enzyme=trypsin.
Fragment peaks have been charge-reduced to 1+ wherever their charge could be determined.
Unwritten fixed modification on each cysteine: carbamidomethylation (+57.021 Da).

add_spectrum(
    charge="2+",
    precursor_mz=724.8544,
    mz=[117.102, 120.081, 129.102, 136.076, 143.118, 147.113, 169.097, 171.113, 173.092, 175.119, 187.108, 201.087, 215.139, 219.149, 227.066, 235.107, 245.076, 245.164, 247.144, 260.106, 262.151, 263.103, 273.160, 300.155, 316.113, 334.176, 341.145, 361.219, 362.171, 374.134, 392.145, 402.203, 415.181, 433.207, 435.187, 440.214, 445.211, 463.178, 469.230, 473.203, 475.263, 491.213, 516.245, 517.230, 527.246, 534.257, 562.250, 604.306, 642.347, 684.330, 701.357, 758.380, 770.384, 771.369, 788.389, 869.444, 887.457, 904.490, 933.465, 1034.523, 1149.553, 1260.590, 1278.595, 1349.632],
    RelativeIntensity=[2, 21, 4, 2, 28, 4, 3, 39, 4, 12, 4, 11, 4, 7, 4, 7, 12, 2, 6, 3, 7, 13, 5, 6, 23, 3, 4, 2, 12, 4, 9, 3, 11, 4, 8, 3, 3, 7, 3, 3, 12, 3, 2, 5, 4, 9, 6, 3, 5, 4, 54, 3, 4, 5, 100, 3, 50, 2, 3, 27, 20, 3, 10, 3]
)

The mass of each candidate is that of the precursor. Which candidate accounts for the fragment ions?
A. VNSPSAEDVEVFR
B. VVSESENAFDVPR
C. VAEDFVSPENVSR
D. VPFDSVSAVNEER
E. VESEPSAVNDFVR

Answer: C (VAEDFVSPENVSR).

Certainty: almost certain, 99%
Matched peaks: y1 at 175.119 | y2 at 262.151 | y3 at 361.219 | y4 at 475.263 | y5 at 604.306 | y6 at 701.357 | y7 at 788.389 | y8 at 887.457 | y9 at 1034.523 | y10 at 1149.553 | y11 at 1278.595 | y12 at 1349.632 | b2 at 171.113 | b3 at 300.155 | b4 at 415.181 | b5 at 562.250 | y6-NH3 at 684.330 | y7-H2O at 770.384 | y7-NH3 at 771.369 | y8-H2O at 869.444 | y11-H2O at 1260.590 | a2 at 143.118 | a5 at 534.257 | internal VS-H2O at 169.097 | internal AE-CO at 173.092 | internal VS at 187.108 | internal AE at 201.087 | internal FV-CO at 219.149 | internal ED-H2O at 227.066 | internal DF-CO at 235.107 | internal ED at 245.076 | internal FV at 247.144 | internal DF at 263.103 | internal AED at 316.113 | internal FVS at 334.176 | internal PEN at 341.145 | internal DFV at 362.171 | internal EDF-H2O at 374.134 | internal EDF at 392.145 | internal PENV at 440.214 | internal EDFV at 491.213 | internal PENVS at 527.246 | immonium F at 120.081